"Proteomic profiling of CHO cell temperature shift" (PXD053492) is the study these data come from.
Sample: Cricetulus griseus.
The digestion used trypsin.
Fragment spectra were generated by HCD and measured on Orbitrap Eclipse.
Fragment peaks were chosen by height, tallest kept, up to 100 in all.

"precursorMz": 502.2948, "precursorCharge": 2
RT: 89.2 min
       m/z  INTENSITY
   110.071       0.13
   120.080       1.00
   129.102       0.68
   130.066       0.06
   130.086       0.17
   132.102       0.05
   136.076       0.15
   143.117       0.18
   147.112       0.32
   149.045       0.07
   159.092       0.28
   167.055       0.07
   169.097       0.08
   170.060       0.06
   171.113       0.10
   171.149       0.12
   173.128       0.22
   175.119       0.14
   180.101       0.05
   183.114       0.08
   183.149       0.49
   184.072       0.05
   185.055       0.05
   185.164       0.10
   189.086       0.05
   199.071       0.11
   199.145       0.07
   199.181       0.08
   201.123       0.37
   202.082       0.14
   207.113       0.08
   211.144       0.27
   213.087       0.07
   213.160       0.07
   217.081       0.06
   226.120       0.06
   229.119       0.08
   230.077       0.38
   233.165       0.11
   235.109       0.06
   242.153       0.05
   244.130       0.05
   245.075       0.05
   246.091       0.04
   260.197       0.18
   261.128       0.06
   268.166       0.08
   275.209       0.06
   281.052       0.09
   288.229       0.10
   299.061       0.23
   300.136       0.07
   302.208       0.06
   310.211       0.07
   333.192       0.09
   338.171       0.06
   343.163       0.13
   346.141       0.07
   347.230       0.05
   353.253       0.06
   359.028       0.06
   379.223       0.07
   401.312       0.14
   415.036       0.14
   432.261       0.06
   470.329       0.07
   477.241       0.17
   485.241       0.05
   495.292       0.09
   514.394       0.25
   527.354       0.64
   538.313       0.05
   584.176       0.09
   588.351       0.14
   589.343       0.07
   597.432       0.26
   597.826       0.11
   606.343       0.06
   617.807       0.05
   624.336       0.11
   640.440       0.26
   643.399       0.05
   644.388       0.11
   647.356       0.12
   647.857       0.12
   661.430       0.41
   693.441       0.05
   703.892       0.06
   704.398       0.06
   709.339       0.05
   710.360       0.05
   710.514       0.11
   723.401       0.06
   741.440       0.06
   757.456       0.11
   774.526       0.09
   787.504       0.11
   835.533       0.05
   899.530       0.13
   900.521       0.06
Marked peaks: 120.08: immonium F, 129.10: y1-H2O, 130.09: y1-NH3, 147.11: y1, 189.09: a2, 199.07: b2-H2O, 217.08: b2, 260.20: y2, 268.17: internal LGP, 346.14: b3-H2O, 470.33: y4, 477.24: b4, 527.35: y5, 640.44: y6, 787.50: y7
Interpretation: ESFLGPILK 0.99
Theoretical neutral mass: 1002.5750 Da
Precursor mass error: +0.1 ppm
Intensity explained: 30%
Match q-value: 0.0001
Precursor neutral mass: 1002.575 Da
Residues the ladder does not order: E1-S2, P6-I7